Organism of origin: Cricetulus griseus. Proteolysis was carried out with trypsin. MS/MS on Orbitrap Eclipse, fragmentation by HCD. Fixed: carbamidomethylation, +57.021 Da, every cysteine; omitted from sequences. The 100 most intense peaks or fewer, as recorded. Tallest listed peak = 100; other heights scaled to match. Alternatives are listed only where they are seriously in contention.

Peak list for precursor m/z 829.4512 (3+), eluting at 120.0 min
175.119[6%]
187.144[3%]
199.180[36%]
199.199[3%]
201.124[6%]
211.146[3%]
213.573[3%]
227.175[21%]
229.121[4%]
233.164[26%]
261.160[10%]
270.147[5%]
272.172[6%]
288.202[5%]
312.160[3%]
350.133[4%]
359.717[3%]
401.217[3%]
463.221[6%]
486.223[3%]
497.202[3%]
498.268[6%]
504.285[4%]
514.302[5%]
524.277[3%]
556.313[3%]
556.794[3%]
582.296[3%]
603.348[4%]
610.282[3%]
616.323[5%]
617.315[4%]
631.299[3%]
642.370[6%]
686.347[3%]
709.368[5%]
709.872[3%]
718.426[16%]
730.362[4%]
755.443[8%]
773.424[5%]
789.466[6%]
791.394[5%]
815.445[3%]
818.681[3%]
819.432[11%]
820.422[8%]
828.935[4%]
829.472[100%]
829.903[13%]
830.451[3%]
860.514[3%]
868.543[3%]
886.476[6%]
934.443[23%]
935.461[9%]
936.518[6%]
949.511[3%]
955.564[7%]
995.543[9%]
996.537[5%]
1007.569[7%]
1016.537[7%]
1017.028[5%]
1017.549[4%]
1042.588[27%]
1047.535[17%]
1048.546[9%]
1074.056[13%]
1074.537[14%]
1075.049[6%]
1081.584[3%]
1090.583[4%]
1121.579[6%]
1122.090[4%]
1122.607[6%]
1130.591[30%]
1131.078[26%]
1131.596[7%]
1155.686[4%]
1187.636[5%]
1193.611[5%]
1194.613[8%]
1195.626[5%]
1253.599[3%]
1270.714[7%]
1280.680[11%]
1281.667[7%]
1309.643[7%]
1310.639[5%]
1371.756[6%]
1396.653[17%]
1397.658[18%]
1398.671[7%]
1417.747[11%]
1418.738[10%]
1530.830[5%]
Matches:
1. IILDSSEVVIHSADAFAPVAYLR: 90%
PTMs: none
Elemental formula: C114H180N28O34
Error: +4.1 ppm
Share of listed intensity explained: 28%
Source protein: Diphthine--ammonia ligase (Dph6, G3H5P7)
Protein positions: 219-241
Observed mass: 2485.332 Da
Labelled peaks: 175.119 is y1, 199.180 is a2, 227.175 is b2, 288.202 is y2, 359.717 is y6++, 504.285 is y9++, 709.368 is y13++, 709.872 is y13++ isotope, 718.426 is y6, 789.466 is y7, 815.445 is y15++, 936.518 is y8, 1007.569 is y9, 1016.537 is y19++, 1074.056 is y20++, 1121.579 is y21-H2O++, 1122.090 is y21-H2O++ isotope, 1122.607 is y10, 1130.591 is y21++, 1193.611 is y11, 1280.680 is y12, 1417.747 is y13, 1418.738 is y13 isotope, 1530.830 is y14
Likely also present: SSLTDISSLLQIEPR, charge 2, m/z 829.95; its peaks: 272.172 is y2, 401.217 is y3, 514.302 is y4, 617.315 is b6, 755.443 is y6, 955.564 is y8, 1017.549 is b10, 1042.588 is y9, 1155.686 is y10, 1270.714 is y11, 1371.756 is y12